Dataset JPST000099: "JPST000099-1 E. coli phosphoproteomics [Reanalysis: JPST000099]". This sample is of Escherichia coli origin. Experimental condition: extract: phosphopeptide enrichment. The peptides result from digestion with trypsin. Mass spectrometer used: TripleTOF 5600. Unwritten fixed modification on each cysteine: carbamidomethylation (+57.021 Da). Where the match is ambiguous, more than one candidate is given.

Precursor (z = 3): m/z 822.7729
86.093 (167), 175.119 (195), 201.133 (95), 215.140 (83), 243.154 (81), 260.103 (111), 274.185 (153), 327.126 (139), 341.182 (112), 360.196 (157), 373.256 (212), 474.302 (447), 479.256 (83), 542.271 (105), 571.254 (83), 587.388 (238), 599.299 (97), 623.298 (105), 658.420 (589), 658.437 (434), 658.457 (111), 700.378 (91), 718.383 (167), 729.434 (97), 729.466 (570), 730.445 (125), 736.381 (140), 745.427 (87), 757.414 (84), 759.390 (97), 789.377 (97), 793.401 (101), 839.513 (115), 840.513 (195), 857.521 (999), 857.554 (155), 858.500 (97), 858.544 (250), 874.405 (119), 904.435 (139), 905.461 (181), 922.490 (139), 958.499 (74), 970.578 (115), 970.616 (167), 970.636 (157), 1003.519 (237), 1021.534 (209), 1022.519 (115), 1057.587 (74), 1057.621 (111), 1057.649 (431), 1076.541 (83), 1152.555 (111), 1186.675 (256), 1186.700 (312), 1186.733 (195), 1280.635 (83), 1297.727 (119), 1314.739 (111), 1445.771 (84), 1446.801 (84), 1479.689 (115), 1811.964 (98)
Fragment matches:
y1 +R 175.12
y2 +V 274.19
y3 +V 373.26
y4 +T 474.30
y5 +L 587.39
y6 +A 658.42
y7 +A 729.47
y8 +Q 857.52
y9 +I 970.62
y10 +S 1057.65
y11 +E 1186.68
y12 +Q 1314.74
y13 +M 1445.77
y17²⁺ 922.49
b2 +LT 215.14
b4 +YT 479.26
b6 +GS 623.30
b7 +L 736.38
b8 +G 793.40
b10 +EV 1021.53
b11 +M 1152.56
b12 +Q 1280.64
y8-H2O 839.51
y12-NH3 1297.73
b3-H2O 360.20
b7-H2O 718.38
b9-H2O 904.44
b10-H2O 1003.52
b14-NH3 1479.69
Candidates, best first:
#1 LTYTGSLGEVMQESIQAALTVVR - almost certain
Formula: C107H180N28O36S
Error: +5.4 ppm
Intensity explained: 59%
Cleavages seen: 18 of 22
Protein: Lon protease (lon, P0A9M0)
Protein positions: 624-646
Measured neutral mass: 2465.297 Da
Order not shown by the fragments: L1-T2, Y3-T4, G5-S6, E9-V10